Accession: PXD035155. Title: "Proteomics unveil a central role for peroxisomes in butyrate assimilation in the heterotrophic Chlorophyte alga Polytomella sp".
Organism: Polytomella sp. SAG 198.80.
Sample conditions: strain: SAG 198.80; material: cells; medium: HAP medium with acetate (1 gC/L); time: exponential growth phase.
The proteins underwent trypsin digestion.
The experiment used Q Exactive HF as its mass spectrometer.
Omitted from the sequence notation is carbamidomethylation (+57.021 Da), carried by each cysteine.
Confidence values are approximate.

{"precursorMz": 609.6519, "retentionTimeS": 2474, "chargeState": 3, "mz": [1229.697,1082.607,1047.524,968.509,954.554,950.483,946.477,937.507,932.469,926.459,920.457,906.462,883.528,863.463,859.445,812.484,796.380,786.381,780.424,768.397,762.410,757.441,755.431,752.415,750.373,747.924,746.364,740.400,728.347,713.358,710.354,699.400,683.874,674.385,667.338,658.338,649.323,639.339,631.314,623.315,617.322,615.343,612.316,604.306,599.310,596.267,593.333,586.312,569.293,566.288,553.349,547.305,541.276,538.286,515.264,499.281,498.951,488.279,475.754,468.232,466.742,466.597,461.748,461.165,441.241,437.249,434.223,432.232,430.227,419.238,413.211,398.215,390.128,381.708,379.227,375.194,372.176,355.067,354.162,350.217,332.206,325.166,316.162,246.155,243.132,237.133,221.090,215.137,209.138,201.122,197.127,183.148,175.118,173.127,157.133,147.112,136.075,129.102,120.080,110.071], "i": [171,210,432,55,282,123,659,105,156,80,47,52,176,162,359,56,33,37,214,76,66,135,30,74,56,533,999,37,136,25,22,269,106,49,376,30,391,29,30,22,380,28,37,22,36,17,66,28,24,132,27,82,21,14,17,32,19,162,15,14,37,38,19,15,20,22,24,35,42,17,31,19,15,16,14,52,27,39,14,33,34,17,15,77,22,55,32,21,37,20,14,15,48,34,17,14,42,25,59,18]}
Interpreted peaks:
ion	m/z
immonium H	110.07
internal LS-CO	173.13
y1	175.12
internal TL-H2O	197.13
internal LS	201.12
a2	209.14
internal TL	215.14
b2	237.13
internal IE	243.13
y2	246.16
b6-H2O(2+)	325.17
b3-H2O	332.21
b3	350.22
internal IEE-H2O	354.16
internal IEE	372.18
y3	375.19
b7-H2O(2+)	381.71
b4-H2O	419.24
y7(2+)	430.23
b8-H2O(2+)	432.23
b4	437.25
b8(2+)	441.24
y4	488.28
y9-H2O(2+)	515.26
b5	566.29
y5-H2O	599.31
y5	617.32
a6	639.34
b6-H2O	649.32
b6	667.34
y6-H2O	728.35
y6	746.36
b7-H2O	762.41
b7	780.42
y7	859.45
b8-H2O	863.46
y8	946.48
b9-H2O	950.48
y9	1047.52
Likeliest peptide: HVLSETLTSIEELEAR [confident]
PTMs: none; Chemical formula: C78H131N21O29; Monoisotopic mass: 1825.9422 Da; Intensity explained: 58%; Protein match: oligopeptidase A (PPAR00522_LOCUS4570, A0A7S0UST3); Measured neutral mass: 1825.934 Da